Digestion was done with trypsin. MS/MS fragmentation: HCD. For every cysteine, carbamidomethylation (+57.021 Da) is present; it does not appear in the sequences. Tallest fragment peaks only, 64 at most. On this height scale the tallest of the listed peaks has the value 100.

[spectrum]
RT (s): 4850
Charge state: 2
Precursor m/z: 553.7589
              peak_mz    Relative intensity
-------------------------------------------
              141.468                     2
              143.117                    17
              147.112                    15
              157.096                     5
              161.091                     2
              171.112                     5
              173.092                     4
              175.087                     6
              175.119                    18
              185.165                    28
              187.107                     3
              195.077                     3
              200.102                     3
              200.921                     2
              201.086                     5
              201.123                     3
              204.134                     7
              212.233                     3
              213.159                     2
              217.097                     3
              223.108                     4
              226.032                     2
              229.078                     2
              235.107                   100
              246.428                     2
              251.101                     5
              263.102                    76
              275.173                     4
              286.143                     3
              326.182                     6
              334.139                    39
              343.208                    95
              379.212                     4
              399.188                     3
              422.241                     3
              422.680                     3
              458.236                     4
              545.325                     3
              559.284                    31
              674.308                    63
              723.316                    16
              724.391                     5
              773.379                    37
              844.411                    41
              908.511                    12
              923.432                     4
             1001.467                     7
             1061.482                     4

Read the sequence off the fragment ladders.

The precursor at m/z 553.7589 with charge 2+ has a neutral mass of 1105.503 Da.

For the y series, read from the C-terminus and start from water plus a proton (19.018):
y1 175.119: +156.101 = R
y3 343.208: +168.089 = possibly A + P
y4 458.236: +115.028 = D
y5 559.284: +101.048 = T
y6 674.308: +115.024 = D
y7 773.379: +99.071 = V
y8 844.411: +71.032 = A
Last y -> MH+ (whole peptide): 262.10 = possibly D + F, or M + M

b ions: N-terminus first, starting mass one proton (1.007):
b2 263.102: +262.095 = possibly D + F, or M + M
b3 334.139: +71.037 = A

What the steps support is <gap 262.095>AVDTD<gap 168.089>R; they leave the rest open.

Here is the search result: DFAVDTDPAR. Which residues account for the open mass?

- DF: calculated 262.095, observed 262.095
- PA: calculated 168.090, observed 168.089
The whole peptide comes to 1105.504 Da, against 1105.503 measured.

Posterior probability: 99%
Peak assignments:
- AV-CO internal, 143.12
- AV internal, 171.11
- y1, 175.12
- a2, 235.11
- b2, 263.10
- y3-NH3, 326.18
- b3, 334.14
- y3, 343.21
- y4, 458.24
- y5, 559.28
- y6, 674.31
- y7, 773.38
- y8, 844.41